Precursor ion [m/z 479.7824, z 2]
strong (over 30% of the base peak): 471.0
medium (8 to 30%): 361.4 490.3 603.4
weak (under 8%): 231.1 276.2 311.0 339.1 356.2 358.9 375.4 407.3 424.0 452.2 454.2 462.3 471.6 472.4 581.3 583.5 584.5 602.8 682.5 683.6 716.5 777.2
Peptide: QNLLETIK - very strong, 99%
PTMs: none; Monoisotopic mass: 957.5495 Da; Precursor error: +0.8 ppm; Matched intensity: 76%; Bonds covered: 4 of 7; Neutral mass: 957.550 Da; Stretches of unproven order: Q1-N2, T6-K8
Ions assigned:
mz,ion
361.4,y3
490.3,y4
603.4,y5
716.5,y6
452.2,b4-NH3
682.5,b6-NH3
471.0,precursor-H2O++
683.6,b6-NH3 M+1

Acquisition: Species in the dataset: Acetobacterium wieringae and Anaerotignum neopropionicum DSM 3847. Proteins were cut into peptides with trypsin. Acquired on LTQ Orbitrap with CID. The fragment scans are low resolution (about ±0.5 m/z).